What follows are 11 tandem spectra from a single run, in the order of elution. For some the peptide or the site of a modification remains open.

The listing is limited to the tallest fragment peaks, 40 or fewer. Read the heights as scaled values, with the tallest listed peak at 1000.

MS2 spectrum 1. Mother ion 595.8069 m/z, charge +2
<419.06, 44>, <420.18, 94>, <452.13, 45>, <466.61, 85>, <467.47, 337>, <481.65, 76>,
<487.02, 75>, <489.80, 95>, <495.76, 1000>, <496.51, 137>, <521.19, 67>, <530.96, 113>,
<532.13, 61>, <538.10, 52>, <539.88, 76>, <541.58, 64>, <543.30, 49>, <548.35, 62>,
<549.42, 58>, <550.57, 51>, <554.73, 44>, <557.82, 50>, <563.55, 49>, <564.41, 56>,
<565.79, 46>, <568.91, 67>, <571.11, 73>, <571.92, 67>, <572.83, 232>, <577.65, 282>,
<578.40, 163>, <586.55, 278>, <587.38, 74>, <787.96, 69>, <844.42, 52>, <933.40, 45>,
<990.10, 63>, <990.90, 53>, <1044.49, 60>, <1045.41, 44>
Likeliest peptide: SLGPC[+57.0215]KQC[+57.0215]IK
Conf.: 0.95
Error: +3.8 ppm
Labelled peaks: 420.18 = y3; 467.47 = y7++; 495.76 = y8++; 548.35 = y4; 586.55 = precursor-H2O++; 933.40 = y7; 1044.49 = b9; 1045.41 = b9 13C

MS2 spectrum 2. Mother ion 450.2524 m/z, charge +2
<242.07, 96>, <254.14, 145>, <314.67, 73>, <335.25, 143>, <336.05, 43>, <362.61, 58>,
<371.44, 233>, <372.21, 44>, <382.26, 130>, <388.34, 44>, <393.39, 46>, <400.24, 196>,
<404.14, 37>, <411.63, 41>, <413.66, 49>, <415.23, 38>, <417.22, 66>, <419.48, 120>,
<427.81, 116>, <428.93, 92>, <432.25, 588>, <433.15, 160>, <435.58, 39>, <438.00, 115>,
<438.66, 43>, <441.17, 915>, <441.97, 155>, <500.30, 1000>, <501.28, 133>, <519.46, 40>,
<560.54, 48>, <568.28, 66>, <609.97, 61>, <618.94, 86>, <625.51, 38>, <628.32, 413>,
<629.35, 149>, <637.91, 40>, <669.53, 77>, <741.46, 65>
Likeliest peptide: GTLQPVER
Conf.: 0.40
Labelled peaks: 254.14 = b3-H2O; 314.67 = y5++; 371.44 = y6++; 382.26 = b4-H2O; 400.24 = b4; 441.17 = precursor-H2O++; 500.30 = y4; 501.28 = y4 13C; 628.32 = y5; 629.35 = y5 13C; 741.46 = y6

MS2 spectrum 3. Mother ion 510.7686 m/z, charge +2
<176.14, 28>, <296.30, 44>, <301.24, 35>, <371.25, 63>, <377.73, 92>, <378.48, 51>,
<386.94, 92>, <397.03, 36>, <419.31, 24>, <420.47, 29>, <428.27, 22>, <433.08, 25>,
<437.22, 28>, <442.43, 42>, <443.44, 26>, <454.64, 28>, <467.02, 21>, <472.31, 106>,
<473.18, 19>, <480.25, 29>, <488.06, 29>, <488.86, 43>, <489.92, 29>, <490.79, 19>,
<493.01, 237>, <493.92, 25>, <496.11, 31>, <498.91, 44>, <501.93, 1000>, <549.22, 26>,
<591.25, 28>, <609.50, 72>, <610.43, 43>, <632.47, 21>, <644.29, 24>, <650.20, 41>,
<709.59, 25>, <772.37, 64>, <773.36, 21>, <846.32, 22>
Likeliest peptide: FTYHTPVR
Conf.: 0.98
Error: +3.7 ppm
Labelled peaks: 371.25 = y3; 377.73 = y6-H2O++; 386.94 = y6++; 437.22 = y7++; 472.31 = y4; 473.18 = y4 13C; 501.93 = precursor-H2O++; 549.22 = b4; 591.25 = y5-H2O; 609.50 = y5; 772.37 = y6; 773.36 = y6 13C

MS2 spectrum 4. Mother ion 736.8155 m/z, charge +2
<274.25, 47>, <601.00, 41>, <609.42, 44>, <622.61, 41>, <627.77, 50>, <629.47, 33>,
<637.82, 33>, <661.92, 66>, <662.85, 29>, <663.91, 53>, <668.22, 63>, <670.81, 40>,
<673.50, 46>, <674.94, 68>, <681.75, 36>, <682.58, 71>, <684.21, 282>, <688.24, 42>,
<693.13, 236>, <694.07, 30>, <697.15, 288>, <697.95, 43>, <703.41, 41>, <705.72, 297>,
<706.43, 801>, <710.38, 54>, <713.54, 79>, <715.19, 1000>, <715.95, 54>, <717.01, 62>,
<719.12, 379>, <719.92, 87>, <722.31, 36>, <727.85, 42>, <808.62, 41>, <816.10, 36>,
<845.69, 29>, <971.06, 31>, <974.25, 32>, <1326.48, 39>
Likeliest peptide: no confident match

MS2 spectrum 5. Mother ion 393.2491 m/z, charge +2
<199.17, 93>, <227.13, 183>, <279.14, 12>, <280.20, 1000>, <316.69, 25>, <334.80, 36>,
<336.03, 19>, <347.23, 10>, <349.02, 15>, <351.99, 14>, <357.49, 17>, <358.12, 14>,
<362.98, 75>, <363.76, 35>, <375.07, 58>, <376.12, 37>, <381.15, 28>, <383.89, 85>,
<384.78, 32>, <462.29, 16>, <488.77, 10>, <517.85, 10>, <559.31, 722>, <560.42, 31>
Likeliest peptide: LLPLSSR
Conf.: 0.60
Labelled peaks: 199.17 = a2; 227.13 = b2; 280.20 = y5++; 383.89 = precursor-H2O++; 559.31 = y5; 560.42 = y5 13C

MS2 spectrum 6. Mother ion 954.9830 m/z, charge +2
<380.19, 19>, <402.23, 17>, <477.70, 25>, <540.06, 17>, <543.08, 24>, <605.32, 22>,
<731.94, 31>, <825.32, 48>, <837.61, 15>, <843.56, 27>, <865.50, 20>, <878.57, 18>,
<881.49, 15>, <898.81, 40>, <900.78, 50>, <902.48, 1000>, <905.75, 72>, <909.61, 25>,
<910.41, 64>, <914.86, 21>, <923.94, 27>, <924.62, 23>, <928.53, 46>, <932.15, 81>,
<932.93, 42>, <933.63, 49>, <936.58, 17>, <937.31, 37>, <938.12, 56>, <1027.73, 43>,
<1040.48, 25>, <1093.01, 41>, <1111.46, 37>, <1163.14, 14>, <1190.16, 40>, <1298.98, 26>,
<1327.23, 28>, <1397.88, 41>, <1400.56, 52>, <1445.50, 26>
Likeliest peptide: none found

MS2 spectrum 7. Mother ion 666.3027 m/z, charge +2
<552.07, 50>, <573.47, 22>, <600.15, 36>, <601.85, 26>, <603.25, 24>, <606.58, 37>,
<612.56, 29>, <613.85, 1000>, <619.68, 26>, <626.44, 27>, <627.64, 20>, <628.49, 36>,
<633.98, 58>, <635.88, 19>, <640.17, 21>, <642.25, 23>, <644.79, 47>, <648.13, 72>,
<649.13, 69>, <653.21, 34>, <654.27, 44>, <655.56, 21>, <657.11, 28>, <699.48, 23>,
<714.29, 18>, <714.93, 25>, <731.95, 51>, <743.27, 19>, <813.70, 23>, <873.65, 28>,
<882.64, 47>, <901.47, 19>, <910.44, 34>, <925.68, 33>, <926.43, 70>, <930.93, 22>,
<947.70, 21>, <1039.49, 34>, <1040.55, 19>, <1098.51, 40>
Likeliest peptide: not identified

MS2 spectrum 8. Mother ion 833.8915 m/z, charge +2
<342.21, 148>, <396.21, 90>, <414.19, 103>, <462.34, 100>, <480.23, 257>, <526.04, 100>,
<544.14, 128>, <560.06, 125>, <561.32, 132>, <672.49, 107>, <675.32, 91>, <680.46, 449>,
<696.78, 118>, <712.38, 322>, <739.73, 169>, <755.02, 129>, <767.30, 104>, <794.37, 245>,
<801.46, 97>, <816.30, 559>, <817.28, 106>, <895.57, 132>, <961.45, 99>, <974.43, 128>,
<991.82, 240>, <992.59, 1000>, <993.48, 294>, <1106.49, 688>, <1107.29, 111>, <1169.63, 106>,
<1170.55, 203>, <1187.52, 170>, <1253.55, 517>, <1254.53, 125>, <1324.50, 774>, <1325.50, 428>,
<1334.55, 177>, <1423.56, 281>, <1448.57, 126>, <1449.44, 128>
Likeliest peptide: no confident match

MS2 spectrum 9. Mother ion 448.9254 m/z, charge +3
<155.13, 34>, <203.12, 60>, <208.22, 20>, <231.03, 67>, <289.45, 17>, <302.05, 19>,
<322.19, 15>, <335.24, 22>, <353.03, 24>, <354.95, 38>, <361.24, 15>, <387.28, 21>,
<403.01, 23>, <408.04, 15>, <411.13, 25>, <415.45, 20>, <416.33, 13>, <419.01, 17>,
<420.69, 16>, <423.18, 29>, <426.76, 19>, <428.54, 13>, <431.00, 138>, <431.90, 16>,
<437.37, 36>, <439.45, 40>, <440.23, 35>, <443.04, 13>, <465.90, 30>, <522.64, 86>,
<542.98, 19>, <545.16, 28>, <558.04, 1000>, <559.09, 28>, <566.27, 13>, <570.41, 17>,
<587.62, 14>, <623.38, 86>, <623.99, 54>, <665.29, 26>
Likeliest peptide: VMALVEELKGQK
Conf.: 0.90
Error: +4.5 ppm
Labelled peaks: 203.12 = a2; 231.03 = b2; 465.90 = y8++; 522.64 = y9++; 558.04 = y10++; 623.38 = y11++

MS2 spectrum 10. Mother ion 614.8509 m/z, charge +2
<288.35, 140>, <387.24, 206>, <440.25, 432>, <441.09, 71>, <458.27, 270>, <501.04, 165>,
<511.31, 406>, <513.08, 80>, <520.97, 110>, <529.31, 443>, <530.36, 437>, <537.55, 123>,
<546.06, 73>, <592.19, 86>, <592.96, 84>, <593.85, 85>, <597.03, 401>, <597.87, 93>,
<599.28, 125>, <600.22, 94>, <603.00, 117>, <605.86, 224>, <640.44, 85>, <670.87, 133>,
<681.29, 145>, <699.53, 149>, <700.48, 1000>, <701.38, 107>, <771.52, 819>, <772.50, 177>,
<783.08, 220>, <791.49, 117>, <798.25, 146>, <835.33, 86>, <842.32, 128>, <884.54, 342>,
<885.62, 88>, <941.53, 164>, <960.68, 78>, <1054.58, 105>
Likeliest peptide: GADATIIEVALR
Conf.: 0.40
Labelled peaks: 288.35 = y2; 440.25 = y4-H2O; 441.09 = y4-H2O 13C; 458.27 = y4; 511.31 = b6-H2O; 529.31 = b6; 605.86 = precursor-H2O++; 700.48 = y6; 701.38 = y6 13C; 771.52 = b8; 772.50 = b8 13C; 941.53 = b10; 1054.58 = b11

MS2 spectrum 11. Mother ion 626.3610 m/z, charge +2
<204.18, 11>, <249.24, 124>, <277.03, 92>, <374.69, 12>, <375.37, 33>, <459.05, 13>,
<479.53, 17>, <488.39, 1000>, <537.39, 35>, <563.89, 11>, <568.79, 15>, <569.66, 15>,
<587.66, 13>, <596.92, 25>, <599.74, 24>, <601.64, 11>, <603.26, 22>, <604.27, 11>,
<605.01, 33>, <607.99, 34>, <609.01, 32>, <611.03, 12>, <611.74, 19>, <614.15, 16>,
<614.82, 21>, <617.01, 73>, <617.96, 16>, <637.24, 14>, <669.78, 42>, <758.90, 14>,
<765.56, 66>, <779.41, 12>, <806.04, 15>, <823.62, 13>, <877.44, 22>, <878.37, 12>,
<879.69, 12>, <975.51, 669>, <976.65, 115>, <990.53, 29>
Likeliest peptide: unknown

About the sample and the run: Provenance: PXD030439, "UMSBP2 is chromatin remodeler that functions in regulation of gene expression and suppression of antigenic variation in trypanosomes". The sample material stems from Trypanosoma brucei. Sample conditions: material: cell lysate; treatment: affinity pull-down with TbUMSBP2 bait; extract: high-salt eluate, SDS-PAGE gel band, tryptic digest. Proteolysis was carried out with trypsin. MS/MS on LTQ Orbitrap, fragmentation by CID. Low-resolution MS/MS; allow 0.5 m/z on fragment masses.